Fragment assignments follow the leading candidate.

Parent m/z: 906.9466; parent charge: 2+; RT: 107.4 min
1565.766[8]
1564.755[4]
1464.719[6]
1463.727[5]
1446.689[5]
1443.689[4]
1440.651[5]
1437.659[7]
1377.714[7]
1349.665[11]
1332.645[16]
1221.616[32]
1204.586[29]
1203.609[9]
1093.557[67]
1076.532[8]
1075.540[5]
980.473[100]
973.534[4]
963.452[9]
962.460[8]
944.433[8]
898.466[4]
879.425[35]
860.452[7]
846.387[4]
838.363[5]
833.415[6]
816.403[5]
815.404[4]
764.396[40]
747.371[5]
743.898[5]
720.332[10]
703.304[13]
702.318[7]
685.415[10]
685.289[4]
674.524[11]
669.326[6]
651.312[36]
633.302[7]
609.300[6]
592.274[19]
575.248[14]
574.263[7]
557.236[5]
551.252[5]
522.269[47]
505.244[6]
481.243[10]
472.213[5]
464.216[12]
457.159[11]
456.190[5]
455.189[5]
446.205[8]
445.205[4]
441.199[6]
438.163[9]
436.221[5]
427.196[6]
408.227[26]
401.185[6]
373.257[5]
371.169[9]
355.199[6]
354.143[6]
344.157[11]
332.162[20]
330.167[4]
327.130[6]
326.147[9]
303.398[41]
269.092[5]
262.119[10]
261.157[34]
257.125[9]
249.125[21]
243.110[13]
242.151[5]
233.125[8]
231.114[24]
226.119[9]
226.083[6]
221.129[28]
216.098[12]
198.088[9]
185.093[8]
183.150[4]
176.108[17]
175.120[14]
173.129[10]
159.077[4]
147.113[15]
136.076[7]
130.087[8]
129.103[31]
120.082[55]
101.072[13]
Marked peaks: 101.072 immonium Q, 120.082 immonium F, 129.103 y1-H2O, 130.087 y1-NH3, 147.113 y1, 198.088 int. TN-H2O, 216.098 int. TN, 221.129 a2, 231.114 b2-H2O, 242.151 int. QL, 243.110 int. NQ, 249.125 b2, 257.125 int. QQ, 261.157 y2, 262.119 int. NF, 326.147 int. TNQ-H2O, 330.167 int. LTD, 332.162 b3-H2O, 344.157 int. TNQ, 371.169 int. NQQ, 408.227 y3, 436.221 a4, 445.205 int. TTNQ, 446.205 b4-H2O, 464.216 b4, 472.213 int. TNQQ, 505.244 y4-NH3, 522.269 y4, 574.263 b5-H2O, 575.248 b5-NH3, 592.274 b5, 633.302 y5-H2O, 651.312 y5, 702.318 b6-H2O, 703.304 b6-NH3, 720.332 b6, 747.371 y6-NH3, 764.396 y6, 815.404 b7-H2O, 816.403 b7-H2O iso1, 833.415 b7, 879.425 y7, 962.460 y8-H2O, 963.452 y8-NH3, 980.473 y8, 1075.540 y9-H2O, 1076.532 y9-NH3, 1093.557 y9, 1203.609 y10-H2O, 1204.586 y10-NH3, 1221.616 y10, 1332.645 y11-NH3, 1349.665 y11, 1446.689 y12-NH3, 1463.727 y12, 1464.719 y12 iso1, 1564.755 y13
What it could be:
#1 FTTNQQLTDLENFNK (0.99)
Modifications: none
Formula: C79H121N21O28
Calculated mass: 1811.8690 Da
Precursor error: +5.3 ppm
Matched intensity: 75%
Bonds covered: 13 of 14
Protein match: Aminopeptidase (Dmel\CG31198, Q8IN25)
Stretches of unproven order: F1-T2

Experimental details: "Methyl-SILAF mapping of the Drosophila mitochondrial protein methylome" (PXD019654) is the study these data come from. Sample species: Drosophila melanogaster. The protease used was trypsin. Fragmentation was carried out by HCD.